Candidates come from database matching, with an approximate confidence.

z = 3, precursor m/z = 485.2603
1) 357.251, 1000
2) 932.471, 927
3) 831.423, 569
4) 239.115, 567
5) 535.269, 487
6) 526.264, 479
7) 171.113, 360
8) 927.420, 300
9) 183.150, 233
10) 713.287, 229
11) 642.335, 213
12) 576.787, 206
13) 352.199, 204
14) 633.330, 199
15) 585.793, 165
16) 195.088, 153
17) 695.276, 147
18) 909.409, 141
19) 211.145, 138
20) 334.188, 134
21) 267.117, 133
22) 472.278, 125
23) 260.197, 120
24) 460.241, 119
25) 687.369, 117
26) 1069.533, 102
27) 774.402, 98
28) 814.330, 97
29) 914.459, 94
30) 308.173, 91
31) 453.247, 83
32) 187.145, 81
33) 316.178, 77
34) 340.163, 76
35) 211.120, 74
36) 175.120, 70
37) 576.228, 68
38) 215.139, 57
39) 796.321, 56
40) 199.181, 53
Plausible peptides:
1) GLLTHTGSSQDPIK (prob. 99%)
Molecular formula: C62H104N18O22; Bonds covered: 10 of 13; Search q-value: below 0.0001; Source protein: Cullin-9 isoform X1 (cul9, A0AC58H3W0); Position in protein: 1858-1871; Protein's organism: Danio rerio; Measured neutral mass: 1452.759 Da; Order not shown by the fragments: G1-L2, S9-Q10, I13-K14
Identified fragments: b2 at 171.113, internal PI-CO at 183.150, internal LT-CO at 187.145, internal TH-CO at 211.120, internal PI at 211.145, internal LT at 215.139, internal TH at 239.115, y2 at 260.197, internal LTH-H2O at 334.188, internal THT at 340.163, internal LTH at 352.199, y3 at 357.251, internal LTHT at 453.247, y4 at 472.278, y10-H2O++ at 526.264, y10++ at 535.269, y11-H2O++ at 576.787, y11++ at 585.793, y12-H2O++ at 633.330, y12++ at 642.335, y6 at 687.369, y7 at 774.402, y8 at 831.423, y9-H2O at 914.459, y9 at 932.471, y10 at 1069.533

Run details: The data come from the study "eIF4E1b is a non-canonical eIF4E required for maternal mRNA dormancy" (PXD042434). The sample was obtained from Danio rerio. For digestion, trypsin was used. Which fragmentation method? HCD.